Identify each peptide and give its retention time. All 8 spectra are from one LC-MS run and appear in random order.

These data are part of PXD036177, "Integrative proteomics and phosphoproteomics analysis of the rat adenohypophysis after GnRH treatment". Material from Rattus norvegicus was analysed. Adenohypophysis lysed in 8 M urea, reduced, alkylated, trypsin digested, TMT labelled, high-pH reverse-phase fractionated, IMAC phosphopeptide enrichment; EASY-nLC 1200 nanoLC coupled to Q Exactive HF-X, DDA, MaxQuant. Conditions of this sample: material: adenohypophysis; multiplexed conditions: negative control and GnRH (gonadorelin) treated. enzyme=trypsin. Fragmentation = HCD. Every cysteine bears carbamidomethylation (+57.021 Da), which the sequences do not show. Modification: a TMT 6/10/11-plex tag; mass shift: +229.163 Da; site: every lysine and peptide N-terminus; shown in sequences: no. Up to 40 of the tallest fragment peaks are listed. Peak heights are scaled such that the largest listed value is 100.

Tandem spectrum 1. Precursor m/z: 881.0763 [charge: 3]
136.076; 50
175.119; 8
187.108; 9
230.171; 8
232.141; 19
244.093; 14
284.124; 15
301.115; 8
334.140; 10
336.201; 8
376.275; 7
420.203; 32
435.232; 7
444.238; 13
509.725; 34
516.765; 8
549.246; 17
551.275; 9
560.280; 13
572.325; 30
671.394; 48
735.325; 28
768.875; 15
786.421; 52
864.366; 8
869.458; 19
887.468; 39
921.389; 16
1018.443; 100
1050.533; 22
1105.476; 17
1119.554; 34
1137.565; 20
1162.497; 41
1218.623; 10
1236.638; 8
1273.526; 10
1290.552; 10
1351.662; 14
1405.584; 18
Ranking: {"DNLVDTYSVDQGSPGEWEGMGR": 0.99}
Peaks accounted for: 136.076 = Y immonium, 175.119 = y1, 187.108 = internal SV, 230.171 = intact tag, 232.141 = y2, 244.093 = internal DQ, 284.124 = internal PGE, 301.115 = internal DQG, 420.203 = y4, 509.725 = y9++, 549.246 = y5, 572.325 = b3, 671.394 = b4, 735.325 = y6, 786.421 = b5, 864.366 = y7, 869.458 = b6-H2O, 887.468 = b6, 921.389 = y8, 1018.443 = y9, 1050.533 = b7, 1105.476 = y10, 1119.554 = b8-H2O, 1137.565 = b8, 1162.497 = y11, 1218.623 = b9-H2O, 1236.638 = b9, 1273.526 = y12-NH3, 1290.552 = y12, 1351.662 = b10, 1405.584 = y13
tR = 44.8 min

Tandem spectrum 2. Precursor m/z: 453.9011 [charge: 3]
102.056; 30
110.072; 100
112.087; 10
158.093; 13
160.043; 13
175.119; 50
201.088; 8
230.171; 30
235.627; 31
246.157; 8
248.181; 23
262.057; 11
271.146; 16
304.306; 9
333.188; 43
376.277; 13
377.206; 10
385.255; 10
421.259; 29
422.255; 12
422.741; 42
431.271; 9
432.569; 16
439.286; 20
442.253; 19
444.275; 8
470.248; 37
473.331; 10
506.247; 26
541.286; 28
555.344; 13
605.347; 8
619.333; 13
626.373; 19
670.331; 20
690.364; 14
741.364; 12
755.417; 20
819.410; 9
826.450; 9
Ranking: {"M(ox)ELAEAHSAR": 0.99}
Peaks accounted for: 102.056 = E immonium, 110.072 = H immonium, 112.087 = R-NH3 immonium, 158.093 = y1-NH3, 175.119 = y1, 201.088 = internal AE, 230.171 = intact tag, 235.627 = y4++, 246.157 = y2, 271.146 = y5++, 333.188 = y3, 377.206 = b1, 432.569 = precursor-CH4SO+++, 442.253 = b2-CH4SO, 470.248 = y4, 506.247 = b2, 541.286 = y5, 619.333 = b3, 626.373 = b4-CH4SO, 670.331 = y6, 690.364 = b4, 741.364 = y7, 755.417 = b5-CH4SO, 819.410 = b5, 826.450 = b6-CH4SO
tR = 11.5 min

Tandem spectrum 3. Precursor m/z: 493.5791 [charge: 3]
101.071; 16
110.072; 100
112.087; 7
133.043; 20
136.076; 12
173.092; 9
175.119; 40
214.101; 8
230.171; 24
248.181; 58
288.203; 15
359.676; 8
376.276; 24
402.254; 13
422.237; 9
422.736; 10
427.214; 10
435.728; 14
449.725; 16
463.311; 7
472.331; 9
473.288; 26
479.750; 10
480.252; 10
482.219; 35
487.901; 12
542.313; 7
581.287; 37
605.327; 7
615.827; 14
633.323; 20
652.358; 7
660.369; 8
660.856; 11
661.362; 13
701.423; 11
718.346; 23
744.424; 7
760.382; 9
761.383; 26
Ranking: {"TAACQHVFCR": 0.99}
Peaks accounted for: 101.071 = Q immonium, 110.072 = H immonium, 112.087 = R-NH3 immonium, 133.043 = C(cam) immonium, 175.119 = y1, 230.171 = intact tag, 359.676 = y5++, 402.254 = b2, 449.725 = b6++, 473.288 = b3, 482.219 = y3, 487.901 = precursor-NH3+++, 581.287 = y4, 605.327 = a4, 633.323 = b4, 718.346 = y5, 761.383 = b5
tR = 16.7 min

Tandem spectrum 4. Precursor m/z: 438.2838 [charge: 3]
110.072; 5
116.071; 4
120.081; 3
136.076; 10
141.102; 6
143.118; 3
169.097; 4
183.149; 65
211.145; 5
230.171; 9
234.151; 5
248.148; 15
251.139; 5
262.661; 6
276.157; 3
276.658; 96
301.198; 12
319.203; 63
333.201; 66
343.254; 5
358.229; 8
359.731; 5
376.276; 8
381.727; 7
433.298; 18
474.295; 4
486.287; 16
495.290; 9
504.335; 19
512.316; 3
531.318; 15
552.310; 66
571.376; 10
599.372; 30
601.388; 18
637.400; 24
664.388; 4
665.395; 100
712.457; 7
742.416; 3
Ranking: {"AAGGLLPAGK": 0.98}
Peaks accounted for: 230.171 = intact tag, 301.198 = y4++, 376.276 = y1, 433.298 = y2, 486.287 = b4, 504.335 = y3, 571.376 = a5, 599.372 = b5, 601.388 = y4, 712.457 = b6
tR = 35.4 min

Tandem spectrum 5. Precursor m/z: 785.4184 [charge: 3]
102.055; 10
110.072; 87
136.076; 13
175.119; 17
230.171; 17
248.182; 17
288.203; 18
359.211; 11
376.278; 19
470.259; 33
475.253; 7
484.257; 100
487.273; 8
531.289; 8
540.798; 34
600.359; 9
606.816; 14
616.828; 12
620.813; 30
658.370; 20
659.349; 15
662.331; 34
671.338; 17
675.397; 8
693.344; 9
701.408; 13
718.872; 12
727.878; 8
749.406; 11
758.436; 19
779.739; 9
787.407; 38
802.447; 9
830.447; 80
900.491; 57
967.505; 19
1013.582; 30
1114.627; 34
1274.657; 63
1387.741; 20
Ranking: {"EQLTEHLCTIIQQNELR": 0.99}
Peaks accounted for: 102.055 = E immonium, 110.072 = H immonium, 175.119 = y1, 230.171 = intact tag, 288.203 = y2, 359.211 = b1, 475.253 = b6-H2O++, 484.257 = b6++, 487.273 = b2, 531.289 = y4, 540.798 = b7++, 600.359 = b3, 620.813 = b8++, 659.349 = y5, 662.331 = b9-H2O++, 671.338 = b9++, 701.408 = b4, 718.872 = b10-H2O++, 727.878 = b10++, 779.739 = precursor-NH3+++, 787.407 = y6, 802.447 = a5, 830.447 = b5, 900.491 = y7, 967.505 = b6, 1013.582 = y8, 1114.627 = y9, 1274.657 = y10, 1387.741 = y11
tR = 45.4 min

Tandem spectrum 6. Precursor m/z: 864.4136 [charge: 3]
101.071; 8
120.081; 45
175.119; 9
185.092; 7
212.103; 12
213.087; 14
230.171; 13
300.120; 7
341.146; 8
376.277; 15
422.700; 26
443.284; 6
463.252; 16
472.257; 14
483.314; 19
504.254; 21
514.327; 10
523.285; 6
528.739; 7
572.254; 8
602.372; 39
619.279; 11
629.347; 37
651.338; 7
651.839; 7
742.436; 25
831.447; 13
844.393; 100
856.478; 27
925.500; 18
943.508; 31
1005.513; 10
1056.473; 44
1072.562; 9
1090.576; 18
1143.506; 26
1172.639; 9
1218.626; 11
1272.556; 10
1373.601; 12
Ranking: {"NVADLNSFQTESPDPQDSNQR": 0.99}
Peaks accounted for: 101.071 = Q immonium, 120.081 = F immonium, 175.119 = y1, 185.092 = internal SP, 213.087 = internal PD, 230.171 = intact tag, 300.120 = internal SPD, 341.146 = internal DPQ, 422.700 = y7++, 443.284 = b2, 504.254 = y4, 528.739 = y9++, 572.254 = y10++, 619.279 = y5, 629.347 = b4, 742.436 = b5, 844.393 = y7, 856.478 = b6, 925.500 = b7-H2O, 943.508 = b7, 1056.473 = y9, 1072.562 = b8-H2O, 1090.576 = b8, 1143.506 = y10, 1218.626 = b9, 1272.556 = y11, 1373.601 = y12
tR = 35.7 min

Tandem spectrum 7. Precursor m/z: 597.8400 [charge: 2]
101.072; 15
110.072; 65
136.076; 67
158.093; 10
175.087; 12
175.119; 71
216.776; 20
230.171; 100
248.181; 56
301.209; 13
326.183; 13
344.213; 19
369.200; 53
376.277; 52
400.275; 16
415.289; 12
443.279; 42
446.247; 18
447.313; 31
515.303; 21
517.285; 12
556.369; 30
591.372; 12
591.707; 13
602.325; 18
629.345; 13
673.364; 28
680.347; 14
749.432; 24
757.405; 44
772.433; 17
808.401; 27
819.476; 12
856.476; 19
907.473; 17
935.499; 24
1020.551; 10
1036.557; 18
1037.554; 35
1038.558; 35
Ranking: {"TDAYQVLR": 0.99}
Peaks accounted for: 101.072 = Q immonium, 136.076 = Y immonium, 158.093 = y1-NH3, 175.119 = y1, 230.171 = intact tag, 446.247 = b2, 517.285 = b3, 680.347 = b4, 749.432 = y6, 808.401 = b5, 907.473 = b6, 1020.551 = b7
tR = 28.2 min

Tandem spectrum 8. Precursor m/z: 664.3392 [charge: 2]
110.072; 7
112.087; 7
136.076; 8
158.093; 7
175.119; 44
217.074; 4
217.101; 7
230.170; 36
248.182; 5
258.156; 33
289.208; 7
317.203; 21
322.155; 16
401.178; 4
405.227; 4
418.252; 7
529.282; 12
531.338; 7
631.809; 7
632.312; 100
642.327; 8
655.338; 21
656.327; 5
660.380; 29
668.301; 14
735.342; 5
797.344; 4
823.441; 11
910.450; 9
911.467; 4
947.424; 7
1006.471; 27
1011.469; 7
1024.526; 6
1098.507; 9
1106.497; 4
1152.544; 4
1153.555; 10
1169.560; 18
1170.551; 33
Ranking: {"STLEYSNER": 0.99}
Peaks accounted for: 112.087 = R-NH3 immonium, 136.076 = Y immonium, 158.093 = y1-NH3, 175.119 = y1, 230.170 = intact tag, 289.208 = a1, 317.203 = b1, 401.178 = y3-NH3, 418.252 = b2, 531.338 = b3, 655.338 = precursor-H2O++, 660.380 = b4, 668.301 = y5, 797.344 = y6, 823.441 = b5, 1011.469 = y8, 1024.526 = b7, 1153.555 = b8
tR = 18.0 min